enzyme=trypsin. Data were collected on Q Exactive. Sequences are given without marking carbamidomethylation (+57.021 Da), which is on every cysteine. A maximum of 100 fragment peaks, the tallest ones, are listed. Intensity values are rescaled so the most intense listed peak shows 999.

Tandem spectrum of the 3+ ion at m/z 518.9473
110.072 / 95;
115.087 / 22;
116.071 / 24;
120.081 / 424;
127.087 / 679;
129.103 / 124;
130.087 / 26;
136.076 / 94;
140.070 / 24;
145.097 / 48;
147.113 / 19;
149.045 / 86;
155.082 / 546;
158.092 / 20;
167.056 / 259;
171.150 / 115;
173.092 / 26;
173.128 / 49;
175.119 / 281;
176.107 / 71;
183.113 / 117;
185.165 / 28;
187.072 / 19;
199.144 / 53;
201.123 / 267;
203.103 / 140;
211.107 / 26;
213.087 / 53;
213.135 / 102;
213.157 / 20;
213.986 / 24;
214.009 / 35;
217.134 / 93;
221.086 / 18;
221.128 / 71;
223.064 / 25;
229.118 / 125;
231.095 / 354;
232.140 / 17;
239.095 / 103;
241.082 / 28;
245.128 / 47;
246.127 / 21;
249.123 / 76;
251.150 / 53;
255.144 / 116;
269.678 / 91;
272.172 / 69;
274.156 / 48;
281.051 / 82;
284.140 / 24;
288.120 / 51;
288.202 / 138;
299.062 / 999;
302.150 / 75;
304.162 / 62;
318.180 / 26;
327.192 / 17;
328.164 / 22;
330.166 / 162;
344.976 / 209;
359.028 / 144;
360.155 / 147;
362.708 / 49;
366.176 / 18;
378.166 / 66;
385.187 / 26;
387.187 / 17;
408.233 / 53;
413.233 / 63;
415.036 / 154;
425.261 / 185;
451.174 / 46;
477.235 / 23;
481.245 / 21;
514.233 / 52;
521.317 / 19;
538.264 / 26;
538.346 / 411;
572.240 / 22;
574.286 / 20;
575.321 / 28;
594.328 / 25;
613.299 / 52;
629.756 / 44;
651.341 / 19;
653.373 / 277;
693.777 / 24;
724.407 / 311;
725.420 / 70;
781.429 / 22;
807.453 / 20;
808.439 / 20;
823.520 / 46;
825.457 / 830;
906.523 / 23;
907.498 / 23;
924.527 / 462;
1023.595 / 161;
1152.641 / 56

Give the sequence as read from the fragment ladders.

The precursor, m/z 518.9473 with charge state 3+, has neutral mass 1553.820 Da.

The y series is read from the C-terminus and starts from water plus a proton (19.018):
y1 175.119: +156.101 = R
y2 288.202: +113.083 = L/I
y3 425.261: +137.059 = H
y4 538.346: +113.085 = L/I
y5 653.373: +115.027 = D
y6 724.407: +71.034 = A
y7 825.457: +101.050 = T
y8 924.527: +99.070 = V
y9 1023.595: +99.068 = V
y10 1152.641: +129.046 = E
Subtracting the last y ion from MH+: 402.19 = a gap, left open

b ladder, starting at 1.007 for a proton, read from the N-terminus:
b2 155.082: +154.075 = tentatively G + P, order unknown
b3 302.150: +147.068 = F

Given the precursor mass, the b ion at 302.150 and the y ion at 1152.641 break bonds that are 101.04 apart: T

Result: [154.075]FTEVVTADLHLR, incomplete where a mass is shown. Each L may be isoleucine.

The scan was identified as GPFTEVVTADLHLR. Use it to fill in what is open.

GP weighs 154.074, for the gap of 154.075.
Calculated mass 1553.820 Da; observed 1553.820 Da.

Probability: 99%
Fragment matches:
  110.072 immonium H
  120.081 immonium F
  127.087 a2
  145.097 TA-28 internal
  155.082 b2
  158.092 y1-17
  171.150 VV-28 internal
  173.092 TA internal
  173.128 VT-28 internal
  175.119 y1
  183.113 VT-18 internal
  187.072 AD internal
  199.144 VV internal
  201.123 VT internal
  211.107 EV-18 internal
  213.135 y3^2+
  217.134 PF-28 internal
  221.128 FT-28 internal
  229.118 EV internal
  245.128 PF internal
  249.123 FT internal
  251.150 LH internal
  269.678 y4^2+
  274.156 a3
  284.140 b3-18
  288.120 TAD internal
  288.202 y2
  302.150 b3
  327.192 y5^2+
  330.166 TEV internal
  360.155 FTE-18 internal
  362.708 y6^2+
  366.176 DLH internal
  378.166 FTE internal
  385.187 b4-18
  387.187 VTAD internal
  408.233 y3-17
  413.233 y7^2+
  425.261 y3
  477.235 FTEV internal
  514.233 b5-18
  521.317 y4-17
  538.346 y4
  574.286 PFTEV internal
  613.299 b6-18
  653.373 y5
  724.407 y6
  807.453 y7-18
  808.439 y7-17
  825.457 y7
  906.523 y8-18
  907.498 y8-17
  924.527 y8
  1023.595 y9
  1152.641 y10